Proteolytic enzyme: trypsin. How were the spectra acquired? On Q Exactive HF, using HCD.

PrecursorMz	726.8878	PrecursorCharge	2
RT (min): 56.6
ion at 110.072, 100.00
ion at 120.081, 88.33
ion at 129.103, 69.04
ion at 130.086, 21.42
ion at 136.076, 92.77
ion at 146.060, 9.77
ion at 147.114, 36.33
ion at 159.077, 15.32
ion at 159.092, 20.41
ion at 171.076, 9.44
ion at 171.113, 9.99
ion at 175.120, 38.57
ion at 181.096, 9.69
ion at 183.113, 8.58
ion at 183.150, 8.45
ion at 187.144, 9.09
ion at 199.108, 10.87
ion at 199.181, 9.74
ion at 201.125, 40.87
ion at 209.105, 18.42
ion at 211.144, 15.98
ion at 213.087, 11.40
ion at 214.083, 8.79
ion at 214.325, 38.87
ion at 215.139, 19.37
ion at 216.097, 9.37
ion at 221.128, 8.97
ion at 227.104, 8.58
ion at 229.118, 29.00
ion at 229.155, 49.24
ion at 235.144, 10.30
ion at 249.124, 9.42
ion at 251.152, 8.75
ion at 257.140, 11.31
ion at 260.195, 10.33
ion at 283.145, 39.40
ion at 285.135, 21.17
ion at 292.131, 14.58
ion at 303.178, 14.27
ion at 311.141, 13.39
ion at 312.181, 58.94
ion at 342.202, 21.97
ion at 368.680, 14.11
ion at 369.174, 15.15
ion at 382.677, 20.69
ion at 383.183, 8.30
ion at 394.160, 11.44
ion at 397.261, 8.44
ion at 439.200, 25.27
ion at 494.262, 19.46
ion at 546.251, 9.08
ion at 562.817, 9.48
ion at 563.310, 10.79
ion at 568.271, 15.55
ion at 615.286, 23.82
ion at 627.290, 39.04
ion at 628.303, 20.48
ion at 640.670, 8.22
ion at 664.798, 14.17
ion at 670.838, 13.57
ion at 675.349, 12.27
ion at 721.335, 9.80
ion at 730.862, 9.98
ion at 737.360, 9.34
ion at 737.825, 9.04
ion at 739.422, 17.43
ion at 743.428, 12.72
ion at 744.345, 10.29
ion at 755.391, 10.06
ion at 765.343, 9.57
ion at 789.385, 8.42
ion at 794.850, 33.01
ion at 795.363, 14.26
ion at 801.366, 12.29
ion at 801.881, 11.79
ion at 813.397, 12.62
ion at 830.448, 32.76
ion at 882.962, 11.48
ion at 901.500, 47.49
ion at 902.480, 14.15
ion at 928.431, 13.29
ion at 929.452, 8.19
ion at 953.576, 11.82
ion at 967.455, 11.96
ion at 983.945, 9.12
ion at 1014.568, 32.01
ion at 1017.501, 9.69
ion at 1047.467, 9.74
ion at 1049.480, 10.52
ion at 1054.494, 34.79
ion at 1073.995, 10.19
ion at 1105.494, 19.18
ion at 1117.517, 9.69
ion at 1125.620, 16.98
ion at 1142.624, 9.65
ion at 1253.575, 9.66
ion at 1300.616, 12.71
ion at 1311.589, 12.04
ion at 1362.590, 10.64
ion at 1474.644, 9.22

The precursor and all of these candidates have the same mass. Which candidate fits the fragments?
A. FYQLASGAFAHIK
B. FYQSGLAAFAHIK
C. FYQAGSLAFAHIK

It is A, FYQLASGAFAHIK. How many b and y ions does each candidate match? 10 for A, 7 for B and 7 for C.

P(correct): 99%
What each peak is:
110.072,H immonium
120.081,F immonium
129.103,y1-H2O
130.086,y1-NH3
136.076,Y immonium
147.114,y1
216.097,int ASG
260.195,y2
283.145,a2
311.141,b2
397.261,y3
439.200,b3
562.817,y11-H2O^2+
563.310,y11-NH3^2+
743.428,y7
830.448,y8
901.500,y9
967.455,b9-H2O
1014.568,y10
1125.620,y11-NH3
1142.624,y11